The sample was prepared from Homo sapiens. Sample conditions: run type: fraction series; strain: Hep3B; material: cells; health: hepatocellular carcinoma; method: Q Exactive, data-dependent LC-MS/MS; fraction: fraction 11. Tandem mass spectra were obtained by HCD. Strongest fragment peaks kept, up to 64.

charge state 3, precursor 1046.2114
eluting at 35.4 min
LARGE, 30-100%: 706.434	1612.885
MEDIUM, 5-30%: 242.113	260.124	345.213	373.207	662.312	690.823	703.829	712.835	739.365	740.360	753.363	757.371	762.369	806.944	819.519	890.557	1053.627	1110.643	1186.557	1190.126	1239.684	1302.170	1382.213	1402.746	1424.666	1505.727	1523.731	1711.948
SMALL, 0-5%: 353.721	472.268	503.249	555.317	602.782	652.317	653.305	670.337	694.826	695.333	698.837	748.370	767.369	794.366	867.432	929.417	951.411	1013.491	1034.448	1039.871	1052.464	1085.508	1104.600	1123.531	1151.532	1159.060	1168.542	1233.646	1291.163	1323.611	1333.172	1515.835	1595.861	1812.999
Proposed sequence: [+42.0106]-TGIVMDSGDGVTHIVPIYEGYALPHAILR
Match confidence: 90%
PTMs: acetylation on the N-terminus
Formula: C142H222N36O42S
Calculated mass: 3135.6063 Da
Mass error: +1.9 ppm
Intensity explained: 48%
Order not shown by the fragments: T1-I14, P24-R29
Peak annotations: [(1612.89, "y14"), (706.43, "y6"), (1110.64, "y10"), (1402.75, "y12"), (1239.68, "y11"), (806.94, "y14^2+"), (890.56, "y8"), (345.21, "y6-NH3^2+"), (819.52, "y7"), (1711.95, "y15"), (1053.63, "y9"), (1515.84, "y13"), (503.25, "internal PIYE"), (353.72, "y6^2+"), (1595.86, "y14-NH3")]